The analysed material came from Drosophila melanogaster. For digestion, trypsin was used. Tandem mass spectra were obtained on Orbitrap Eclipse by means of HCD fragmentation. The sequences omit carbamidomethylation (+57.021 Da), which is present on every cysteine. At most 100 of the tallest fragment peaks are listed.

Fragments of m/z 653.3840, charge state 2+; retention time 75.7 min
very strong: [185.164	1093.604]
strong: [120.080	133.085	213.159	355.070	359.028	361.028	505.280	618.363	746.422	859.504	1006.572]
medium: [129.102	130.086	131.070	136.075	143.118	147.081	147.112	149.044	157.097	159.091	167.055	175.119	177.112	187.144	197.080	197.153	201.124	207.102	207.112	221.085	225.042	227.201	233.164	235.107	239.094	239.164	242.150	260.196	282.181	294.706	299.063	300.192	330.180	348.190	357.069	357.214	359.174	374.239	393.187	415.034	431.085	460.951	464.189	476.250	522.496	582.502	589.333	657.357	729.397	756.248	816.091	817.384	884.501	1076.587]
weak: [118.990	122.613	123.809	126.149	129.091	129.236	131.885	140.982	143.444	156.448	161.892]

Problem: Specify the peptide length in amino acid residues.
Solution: 11 amino acid residues.

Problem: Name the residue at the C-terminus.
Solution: Lysine, K.

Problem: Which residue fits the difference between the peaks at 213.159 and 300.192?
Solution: Observed 87.033, residue mass 87.032, matched to serine (S).

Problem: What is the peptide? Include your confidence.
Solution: VISFLQLMNLK, 0.99

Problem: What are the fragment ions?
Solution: 185.164 a2, 1093.604 y9, 213.159 b2, 859.504 y7, 618.363 y5, 746.422 y6, 120.080 immonium F, 1006.572 y8, 505.280 y4, 207.112 SF-28 internal, 374.239 y3, 129.102 y1-18, 729.397 y6-17, 282.181 b3-18, 235.107 SF internal, 242.150 LQ internal, 300.192 b3, 201.124 IS internal, 348.190 ISF internal, 476.250 SFLQ internal, 330.180 ISF-18 internal, 147.112 y1, 359.174 LMN internal, 1076.587 y9-17, 260.196 y2, 357.214 y3-17, 130.086 y1-17

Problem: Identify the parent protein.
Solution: NADH-ubiquinone oxidoreductase chain 4 (mt:ND4, P18931), residues 234 to 244; it is shared, with other genes numbering 1.

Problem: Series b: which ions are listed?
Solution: b2 and b3.